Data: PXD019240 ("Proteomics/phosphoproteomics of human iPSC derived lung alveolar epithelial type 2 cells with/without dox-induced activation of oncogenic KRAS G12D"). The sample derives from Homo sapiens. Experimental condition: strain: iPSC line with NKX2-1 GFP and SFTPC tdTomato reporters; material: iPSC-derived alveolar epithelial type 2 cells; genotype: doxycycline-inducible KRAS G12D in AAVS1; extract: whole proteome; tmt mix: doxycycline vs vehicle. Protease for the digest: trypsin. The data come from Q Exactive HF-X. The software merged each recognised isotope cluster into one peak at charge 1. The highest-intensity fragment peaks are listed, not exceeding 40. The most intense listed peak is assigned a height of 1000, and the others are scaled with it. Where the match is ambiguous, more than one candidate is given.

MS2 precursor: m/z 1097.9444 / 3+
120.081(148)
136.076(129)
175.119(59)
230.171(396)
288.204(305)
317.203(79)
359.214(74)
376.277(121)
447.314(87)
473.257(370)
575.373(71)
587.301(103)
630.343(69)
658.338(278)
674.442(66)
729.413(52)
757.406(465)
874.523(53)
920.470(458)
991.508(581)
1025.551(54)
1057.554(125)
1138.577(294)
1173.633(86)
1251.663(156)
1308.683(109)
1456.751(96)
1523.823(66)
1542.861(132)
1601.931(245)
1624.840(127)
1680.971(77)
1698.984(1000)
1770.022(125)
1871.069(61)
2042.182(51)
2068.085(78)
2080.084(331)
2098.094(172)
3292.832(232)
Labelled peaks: 376.277 is y1+ +K(+229.16), 447.314 is y2+ +A, 575.373 is y3+ +Q, 674.442 is y4+ +V, 874.523 is y6+ +AE, 1601.931 is y11+, 1698.984 is y12+ +P, 1770.022 is y13+ +A, 1871.069 is y14+ +T, 359.214 is b1+ +(+229.16)-E, 473.257 is b2+ +N, 587.301 is b3+ +N, 658.338 is b4+ +A, 757.406 is b5+ +V, 920.470 is b6+ +Y, 991.508 is b7+ +A, 1138.577 is b8+ +F, 1251.663 is b9+ +L, 1308.683 is b10+ +G, 1680.971 is y12-H2O+, 630.343 is a4+, 729.413 is a5+, 120.081 is Imm-F, 136.076 is Imm-Y, 230.171 is cleaved tag
ID: (+229.16)-ENNAVYAFLGLTAPPGSK(+229.16)EAEVQAK(+229.16), very strong, 99%
Chemical formula: C140[13C]12H242N33[15N]3O44; Theoretical neutral mass: 3290.8119 Da; Share of listed intensity explained: 74%; Bonds covered: 19 of 24; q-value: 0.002; Source protein: Adapter SH3BGRL (SH3BGRL, O75368); Protein's organism: Homo sapiens; Stretches of unproven order: P15-E19, A20-E21